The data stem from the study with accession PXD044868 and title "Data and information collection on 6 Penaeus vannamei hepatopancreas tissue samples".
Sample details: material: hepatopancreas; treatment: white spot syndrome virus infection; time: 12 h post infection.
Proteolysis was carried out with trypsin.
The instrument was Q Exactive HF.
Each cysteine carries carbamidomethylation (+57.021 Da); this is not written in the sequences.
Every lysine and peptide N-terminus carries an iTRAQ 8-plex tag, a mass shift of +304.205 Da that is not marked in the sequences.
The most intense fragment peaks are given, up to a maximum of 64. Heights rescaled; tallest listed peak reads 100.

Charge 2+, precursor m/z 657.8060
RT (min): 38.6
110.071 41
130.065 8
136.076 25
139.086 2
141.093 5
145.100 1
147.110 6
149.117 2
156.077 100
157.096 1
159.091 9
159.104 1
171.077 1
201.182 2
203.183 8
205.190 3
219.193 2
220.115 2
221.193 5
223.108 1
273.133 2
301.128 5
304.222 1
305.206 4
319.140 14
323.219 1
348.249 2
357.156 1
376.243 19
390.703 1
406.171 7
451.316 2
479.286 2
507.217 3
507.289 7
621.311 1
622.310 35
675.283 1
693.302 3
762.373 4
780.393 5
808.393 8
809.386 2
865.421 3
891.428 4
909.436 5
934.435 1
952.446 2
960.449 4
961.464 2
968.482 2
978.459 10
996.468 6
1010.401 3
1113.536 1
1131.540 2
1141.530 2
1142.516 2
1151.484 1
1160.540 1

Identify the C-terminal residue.
Residue: histidine (H).

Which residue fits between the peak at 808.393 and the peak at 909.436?
The gap comes to 101.043. The residue that fits is threonine (T), residue mass 101.048.

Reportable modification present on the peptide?
The answer is no.

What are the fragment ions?
y1+ +H	156.077
y2+ +Y	319.140
y3+ +S	406.171
y4+ +T	507.217
y5+ +W	693.302
b1+ +A	376.243
b2+ +M	507.289
b3+ +D	622.310
b4+ +W	808.393
b5+ +T	909.436
b6+ +S	996.468
y2-H2O+	301.128
y5-H2O+	675.283
b5-H2O+	891.428
b6-H2O+	978.459
b7-H2O+	1141.530
a1+	348.249
a2+	479.286
a4+	780.393
a6+	968.482
Imm-H	110.071
Imm-Y	136.076
Imm-W	159.091

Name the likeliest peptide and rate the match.
AMDWTSYH
Match confidence: 99%

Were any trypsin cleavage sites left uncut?
It has none.